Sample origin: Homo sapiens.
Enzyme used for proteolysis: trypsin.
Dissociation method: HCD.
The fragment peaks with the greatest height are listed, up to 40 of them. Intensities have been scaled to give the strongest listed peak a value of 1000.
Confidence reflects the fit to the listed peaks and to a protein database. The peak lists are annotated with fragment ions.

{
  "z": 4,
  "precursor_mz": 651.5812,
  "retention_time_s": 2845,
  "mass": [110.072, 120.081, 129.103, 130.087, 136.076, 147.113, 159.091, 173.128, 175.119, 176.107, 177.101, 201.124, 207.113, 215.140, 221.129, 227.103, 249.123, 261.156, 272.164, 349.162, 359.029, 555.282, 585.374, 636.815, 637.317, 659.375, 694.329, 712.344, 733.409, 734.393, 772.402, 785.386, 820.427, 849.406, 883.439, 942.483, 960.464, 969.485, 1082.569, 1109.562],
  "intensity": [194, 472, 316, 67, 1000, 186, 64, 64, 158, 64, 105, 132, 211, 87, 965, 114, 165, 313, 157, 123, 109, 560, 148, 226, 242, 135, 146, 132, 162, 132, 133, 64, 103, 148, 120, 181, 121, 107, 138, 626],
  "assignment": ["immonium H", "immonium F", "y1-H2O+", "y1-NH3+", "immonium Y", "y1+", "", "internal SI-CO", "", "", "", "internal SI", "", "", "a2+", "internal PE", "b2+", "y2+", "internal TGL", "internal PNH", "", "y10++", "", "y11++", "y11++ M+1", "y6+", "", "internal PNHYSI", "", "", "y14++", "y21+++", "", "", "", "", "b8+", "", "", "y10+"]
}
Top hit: TFPNHYSIVTGLYPESHGIIDNK selected as M+1, probable
Mods: none; Molecular formula: C119H176N30O36; Calculated mass: 2601.2864 Da; Matched intensity: 75%; Backbone bonds with an ion: 8 of 22; Source protein: Ectonucleotide pyrophosphatase/phosphodiesterase family member 1 (ENPP1, P22413); Location: 256-278; Taxon: Homo sapiens; Measured neutral mass: 2602.296 Da (M+1 peak); Order taken from the database: T1-F2, P3-I8, T10-L12, P14-H17, G18-D21